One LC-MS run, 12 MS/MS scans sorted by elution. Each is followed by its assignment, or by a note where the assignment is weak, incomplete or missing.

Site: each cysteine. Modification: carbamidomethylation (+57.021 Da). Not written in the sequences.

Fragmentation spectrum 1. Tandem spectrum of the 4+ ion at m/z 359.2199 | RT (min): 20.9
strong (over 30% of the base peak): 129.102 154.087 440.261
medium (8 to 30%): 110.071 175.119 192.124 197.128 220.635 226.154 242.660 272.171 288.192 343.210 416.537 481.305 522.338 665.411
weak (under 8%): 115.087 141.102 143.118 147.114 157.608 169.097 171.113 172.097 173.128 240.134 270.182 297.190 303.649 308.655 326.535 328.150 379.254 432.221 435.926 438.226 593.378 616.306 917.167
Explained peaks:
  175.119 y1 +R
  272.171 y2 +P
  343.210 y3 +A
  440.261 y4 +P
  220.635 y4^2+
  665.411 y6 +PK
  481.305 y9^2+ +PAK
  435.926 y12^3+ +SEK
  328.150 b3-NH3
  297.190 internal KPA
  522.338 internal PAKPK
Candidate sequences:
* KSEKPAKPKPAPR | 99%
Molecular formula: C64H112N20O17; Mass error: -0.7 ppm; Bonds covered: 7 of 12; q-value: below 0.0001; From protein: Chromosome partitioning protein ParB (RAM_47990, A0A9R0P7Y0); Location: 258-270; Order not fixed by the main ion series: S2-K4, P5-K7, P8-K9

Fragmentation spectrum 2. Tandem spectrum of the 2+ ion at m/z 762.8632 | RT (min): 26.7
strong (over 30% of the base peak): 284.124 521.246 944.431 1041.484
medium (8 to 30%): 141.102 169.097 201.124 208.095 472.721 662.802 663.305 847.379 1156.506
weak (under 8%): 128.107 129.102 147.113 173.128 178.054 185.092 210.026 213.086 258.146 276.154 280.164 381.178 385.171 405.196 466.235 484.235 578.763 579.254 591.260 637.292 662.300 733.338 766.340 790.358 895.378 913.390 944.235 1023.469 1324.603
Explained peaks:
  147.113 y1 +K
  276.154 y2 +E
  405.196 y3 +E
  591.260 y5 +GE
  662.300 y6 +A
  733.338 y7 +A
  790.358 y8 +G
  847.379 y9 +G
  944.431 y10 +P
  472.721 y10^2+
  1041.484 y11 +P
  521.246 y11^2+
  1156.506 y12 +D
  578.763 y12^2+
  1324.603 y14 +PA
  662.802 y14^2+
  201.124 b2 +VT
  484.235 b5 +PAD
  129.102 y1-H2O
  258.146 y2-H2O
  1023.469 y11-H2O
  280.164 b3-H2O
  466.235 b5-H2O
  173.128 a2
  141.102 internal PA-CO
  169.097 internal PA
  185.092 internal DP-CO
  213.086 internal DP
  284.124 internal PAD
  381.178 internal PADP
  385.171 internal TPAD
  663.305 y14^2+ isotope
Candidate sequences:
* VTPADPPGGAAGEEEK | 99%
Molecular formula: C64H101N17O26; Mass error: +1.0 ppm; Bonds covered: 12 of 15; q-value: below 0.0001; From protein: DUF445 domain-containing protein (RAM_02160, A0A9R0U5V5); Location: 9-24; Order not fixed by the main ion series: V1-T2, P3-A4, G12-E13

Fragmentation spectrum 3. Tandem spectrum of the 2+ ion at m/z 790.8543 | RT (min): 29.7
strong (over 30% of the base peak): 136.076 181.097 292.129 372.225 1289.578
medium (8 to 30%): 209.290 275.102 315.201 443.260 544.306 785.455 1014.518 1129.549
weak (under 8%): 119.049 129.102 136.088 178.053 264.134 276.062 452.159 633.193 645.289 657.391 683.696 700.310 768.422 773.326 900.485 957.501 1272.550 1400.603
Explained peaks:
  315.201 y3 +PAK
  372.225 y4 +G
  443.260 y5 +A
  544.306 y6 +T
  657.391 y7 +L
  785.455 y8 +Q
  900.485 y9 +D
  957.501 y10 +G
  1014.518 y11 +G
  1129.549 y12 +D
  1289.578 y13 +C
  645.289 y13^2+
  292.129 b2 +YQ
  452.159 b3 +C
  129.102 y1-H2O
  768.422 y8-NH3
  1272.550 y13-NH3
  1400.603 y14-NH3
  700.310 y14-H2O^2+
  275.102 b2-NH3
  264.134 a2
  276.062 internal CD
  136.076 imm Y
Candidate sequences:
* YQCDGGDQLTAGPAK | 99%
Molecular formula: C65H101N19O25S; Mass error: +0.2 ppm; Bonds covered: 11 of 14; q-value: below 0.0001; From protein: DUF2332 domain-containing protein (RAM_05580, A0A9R0NS40); Location: 160-174; Order not fixed by the main ion series: Y1-Q2, P13-K15

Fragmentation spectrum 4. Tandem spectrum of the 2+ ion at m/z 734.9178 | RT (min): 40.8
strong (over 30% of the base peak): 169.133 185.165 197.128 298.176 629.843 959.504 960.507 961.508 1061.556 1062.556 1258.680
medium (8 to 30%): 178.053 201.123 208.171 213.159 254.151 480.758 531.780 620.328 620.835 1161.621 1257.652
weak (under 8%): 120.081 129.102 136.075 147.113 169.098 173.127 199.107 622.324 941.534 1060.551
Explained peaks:
  147.113 y1 +K
  620.328 y6
  959.504 y9 +PEL
  1060.551 y10 +T
  213.159 b2 +VL
  129.102 y1-H2O
  201.123 y2-NH3
  185.165 a2
Candidate sequences:
* VLPVTPELTETAAK | 90%
Molecular formula: C66H113N15O22; Mass error: +1.8 ppm; Bonds covered: 5 of 13; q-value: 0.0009; From protein: Capsular polysaccharide biosynthesis protein (RAM_38020, A0A9R0P4J8); Location: 224-237; Order not fixed by the main ion series: V1-L2, P3-V4, P6-L8, T9-A13

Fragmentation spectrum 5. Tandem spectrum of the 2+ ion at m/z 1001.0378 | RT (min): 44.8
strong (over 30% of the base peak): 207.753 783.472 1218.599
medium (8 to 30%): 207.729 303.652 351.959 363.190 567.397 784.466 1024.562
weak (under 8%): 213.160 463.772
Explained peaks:
  363.190 y3 +SEK
  1218.599 y11
  567.397 b5
  783.472 b7 +TD
  213.160 internal IV
Candidate sequences:
* RIVVVTDPGSPFQELSEK | 60%

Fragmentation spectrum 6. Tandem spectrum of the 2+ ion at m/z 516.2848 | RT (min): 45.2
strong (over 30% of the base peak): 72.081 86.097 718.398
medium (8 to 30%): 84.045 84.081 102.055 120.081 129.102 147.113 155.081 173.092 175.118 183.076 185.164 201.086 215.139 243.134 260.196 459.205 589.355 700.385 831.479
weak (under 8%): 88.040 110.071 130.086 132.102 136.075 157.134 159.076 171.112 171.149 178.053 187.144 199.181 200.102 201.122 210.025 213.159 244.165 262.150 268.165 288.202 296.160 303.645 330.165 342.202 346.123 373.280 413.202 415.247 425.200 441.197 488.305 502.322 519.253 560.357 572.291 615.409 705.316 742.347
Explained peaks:
  147.113 y1 +K
  260.196 y2 +I
  373.280 y3 +L
  488.305 y4 +D
  589.355 y5 +T
  718.398 y6 +E
  831.479 y7 +L
  201.086 b2 +EA
  129.102 y1-H2O
  130.086 y1-NH3
  700.385 y6-H2O
  183.076 b2-H2O
  296.160 b3-H2O
  425.200 b4-H2O
  102.055 a1
  173.092 a2
  215.139 internal LE-CO
  243.134 internal LE
  330.165 internal TDL
  342.202 internal DLI
  346.123 internal ETD
  459.205 internal LETD
  84.045 imm E-H2O
  84.081 imm K-NH3
  86.097 imm L/I
  88.040 imm D
Candidate sequences:
* EALETDLIK | 99%
Molecular formula: C45H78N10O17; Mass error: +0.4 ppm; Bonds covered: 7 of 8; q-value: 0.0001; From protein: Thiazole synthase (thiG, A0A9R0P6Y8); Location: 90-98; Order not fixed by the main ion series: E1-A2

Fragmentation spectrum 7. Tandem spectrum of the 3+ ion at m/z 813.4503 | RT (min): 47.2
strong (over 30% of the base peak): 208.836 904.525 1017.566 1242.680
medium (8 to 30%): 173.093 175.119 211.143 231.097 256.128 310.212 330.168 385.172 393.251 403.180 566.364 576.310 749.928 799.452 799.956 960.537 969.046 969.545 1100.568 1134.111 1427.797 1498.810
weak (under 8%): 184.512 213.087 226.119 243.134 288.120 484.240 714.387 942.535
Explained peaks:
  175.119 y1 +R
  1017.566 y9
  1242.680 y11 +PQ
  1427.797 y13 +GK
  1498.810 y14 +A
  749.928 y14^2+
  799.452 y15^2+ +V
  904.525 y17^2+ +PL
  969.046 y18^2+ +E
  173.093 b2 +TA
  403.180 b4 +TE
  960.537 y18-NH3^2+
  256.128 b3-H2O
  385.172 b4-H2O
  484.240 b5-H2O
  211.143 internal PL
  213.087 internal TE-H2O
  226.119 internal PQ
  231.097 internal TE
  310.212 internal PLV
  330.168 internal TEV
  566.364 internal PLVAGK
  799.956 y15^2+ isotope
Candidate sequences:
* TATEVEPLVAGKPQPLLFETAAR | 90%
Molecular formula: C110H180N28O34; Mass error: +3.0 ppm; Bonds covered: 10 of 22; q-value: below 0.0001; From protein: HAD family hydrolase (RAM_30920, A0A9R0P1V8); Location: 179-201; Order not fixed by the main ion series: T1-A2, T3-E4, P7-L8, G11-K12, P13-Q14, P15-A22

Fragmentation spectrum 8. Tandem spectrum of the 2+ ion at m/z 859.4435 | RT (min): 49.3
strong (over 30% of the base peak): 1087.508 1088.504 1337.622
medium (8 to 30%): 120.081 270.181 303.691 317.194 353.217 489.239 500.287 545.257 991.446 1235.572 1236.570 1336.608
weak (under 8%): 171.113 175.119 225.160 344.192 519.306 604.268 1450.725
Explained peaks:
  175.119 y1 +R
  317.194 y3 +AA
  489.239 y5 +GD
  604.268 y6 +D
  1087.508 y11
  171.113 b2 +IG
  270.181 b3 +V
  120.081 imm F
Candidate sequences:
* IGVITFPGTLDDGDAAR | 90%
Molecular formula: C75H120N20O26; Mass error: +2.4 ppm; Bonds covered: 7 of 16; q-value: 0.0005; From protein: Phosphoribosylformylglycinamidine synthase subunit PurQ (purQ, A0A9R0P7E5); Location: 5-21; Order not fixed by the main ion series: I1-G2, I4-F6, P7-D11, G13-D14

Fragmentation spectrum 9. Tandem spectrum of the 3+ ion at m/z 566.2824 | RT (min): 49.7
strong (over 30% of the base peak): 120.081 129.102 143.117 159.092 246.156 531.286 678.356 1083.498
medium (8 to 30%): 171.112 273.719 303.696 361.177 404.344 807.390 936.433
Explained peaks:
  246.156 y2 +AR
  361.177 y3 +D
  531.286 y5 +GL
  678.356 y6 +F
  807.390 y7 +E
  936.433 y8 +E
  1083.498 y9 +F
  171.112 b2 +AV
  143.117 a2
  120.081 imm F
  159.092 imm W
Candidate sequences:
* AVWEKFEEFGLDAR | 99%
Molecular formula: C79H113N19O23; Mass error: -0.2 ppm; Bonds covered: 8 of 13; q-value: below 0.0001; From protein: uroporphyrinogen-III C-methyltransferase (RAM_02475, A0A9R0NQX2); Location: 306-319; Order not fixed by the main ion series: A1-V2, W3-K5, G10-L11, A13-R14

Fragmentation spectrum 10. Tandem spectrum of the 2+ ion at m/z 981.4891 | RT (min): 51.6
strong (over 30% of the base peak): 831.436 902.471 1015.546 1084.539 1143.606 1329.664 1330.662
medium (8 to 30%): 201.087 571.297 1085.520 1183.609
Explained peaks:
  831.436 y9
  902.471 y10 +A
  1015.546 y11 +I
  1143.606 y13 +GA
  1329.664 y15 +GE
  201.087 b2 +AE
  1330.662 y15 isotope
Candidate sequences:
* AELDGFGEGAIATAAEAAAAR | 90%
Molecular formula: C83H132N24O31; Mass error: +7.4 ppm; Bonds covered: 6 of 20; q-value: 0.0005; From protein: Peptidyl-dipeptidase Dcp (RAM_23615, A0A9R0NYY4); Location: 192-212; Order not fixed by the main ion series: A1-E2, L3-F6, G7-E8, G9-A10, T13-R21

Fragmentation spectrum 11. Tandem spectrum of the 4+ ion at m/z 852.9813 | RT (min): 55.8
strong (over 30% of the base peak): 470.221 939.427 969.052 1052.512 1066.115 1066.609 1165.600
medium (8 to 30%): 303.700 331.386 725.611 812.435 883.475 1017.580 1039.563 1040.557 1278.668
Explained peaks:
  812.435 y8
  883.475 y9 +A
  1039.563 y11 +GV
  969.052 y19^2+
  1017.580 y20^2+ +P
  1066.115 y21^2+ +P
  939.427 b8
  470.221 b8^2+
  1052.512 b9 +L
  1165.600 b10 +L
  1278.668 b11 +L
  1040.557 y11 isotope
  1066.609 y21^2+ isotope
Candidate sequences:
* HVTEWTNALLLPPPPHVLQILGVAGQNPAVAR | 90%
Molecular formula: C157H250N44O41; Mass error: +3.8 ppm; Bonds covered: 9 of 31; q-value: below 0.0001; From protein: Oxygenase subunit protein (RAM_26830, A0A9R0UAK2); Location: 348-379; Order not fixed by the main ion series: H1-A8, P14-L21, G22-V23, G25-R32

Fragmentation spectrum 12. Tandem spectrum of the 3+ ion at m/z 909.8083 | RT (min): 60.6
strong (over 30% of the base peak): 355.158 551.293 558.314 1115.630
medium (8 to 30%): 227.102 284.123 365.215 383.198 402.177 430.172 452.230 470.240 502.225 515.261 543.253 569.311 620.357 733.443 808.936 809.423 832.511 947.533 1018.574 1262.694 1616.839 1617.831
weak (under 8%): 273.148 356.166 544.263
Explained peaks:
  620.357 y6
  733.443 y7 +I
  832.511 y8 +V
  947.533 y9 +D
  1018.574 y10 +A
  1115.630 y11 +P
  558.314 y11^2+
  1262.694 y12 +F
  1616.839 y15 +PEQ
  808.936 y15^2+
  430.172 b4
  543.253 b5 +L
  402.177 a4
  515.261 a5
  227.102 internal PE
  284.123 internal PAD
  355.158 internal PEQ
  470.240 internal PVWS
  502.225 internal PEQF
Candidate sequences:
* ADGWLPVWSVPEQFPADVITSTLAK | 90%
Molecular formula: C128H191N29O37; Mass error: +2.7 ppm; Bonds covered: 10 of 24; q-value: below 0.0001; From protein: Monooxygenase (RAM_07135, A0A9R0NSQ1); Location: 197-221; Order not fixed by the main ion series: A1-W4, P6-V10, P11-Q13, T20-K25

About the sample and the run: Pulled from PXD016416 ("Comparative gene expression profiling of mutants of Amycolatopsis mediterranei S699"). The sample comes from Amycolatopsis mediterranei S699. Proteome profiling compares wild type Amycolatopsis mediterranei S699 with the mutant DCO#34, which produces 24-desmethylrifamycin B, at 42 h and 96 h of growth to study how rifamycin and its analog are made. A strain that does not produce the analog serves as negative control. The sample: material: cells. Cleaved with trypsin. Instrument = Q Exactive.